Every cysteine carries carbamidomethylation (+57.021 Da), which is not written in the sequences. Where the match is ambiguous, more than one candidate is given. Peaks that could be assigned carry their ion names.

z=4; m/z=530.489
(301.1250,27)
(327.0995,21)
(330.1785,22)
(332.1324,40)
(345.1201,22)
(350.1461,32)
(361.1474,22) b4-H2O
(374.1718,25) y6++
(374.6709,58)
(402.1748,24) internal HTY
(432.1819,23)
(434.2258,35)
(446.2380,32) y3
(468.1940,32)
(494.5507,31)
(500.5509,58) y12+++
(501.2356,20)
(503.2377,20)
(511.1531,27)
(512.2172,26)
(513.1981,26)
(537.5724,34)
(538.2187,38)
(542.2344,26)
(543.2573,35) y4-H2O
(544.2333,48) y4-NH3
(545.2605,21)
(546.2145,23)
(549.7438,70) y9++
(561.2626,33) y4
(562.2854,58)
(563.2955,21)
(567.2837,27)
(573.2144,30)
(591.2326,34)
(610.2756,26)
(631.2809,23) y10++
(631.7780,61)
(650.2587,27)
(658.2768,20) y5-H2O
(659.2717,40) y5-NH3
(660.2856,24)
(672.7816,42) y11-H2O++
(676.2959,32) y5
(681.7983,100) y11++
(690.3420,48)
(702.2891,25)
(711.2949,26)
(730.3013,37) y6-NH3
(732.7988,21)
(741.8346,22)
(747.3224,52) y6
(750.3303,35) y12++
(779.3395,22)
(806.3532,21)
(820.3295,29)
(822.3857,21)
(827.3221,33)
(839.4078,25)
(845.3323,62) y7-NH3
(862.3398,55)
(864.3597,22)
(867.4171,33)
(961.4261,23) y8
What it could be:
1. GSFSIQHTYHVDAN[+0.9840]DRDR: very likely
Elemental formula: C89H131N29O32 | Bond coverage: 9 of 17

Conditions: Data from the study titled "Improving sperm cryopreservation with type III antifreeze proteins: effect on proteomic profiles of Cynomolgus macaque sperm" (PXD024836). Protease for the digest: trypsin. The mass spectrometer used for acquisition was timsTOF Pro.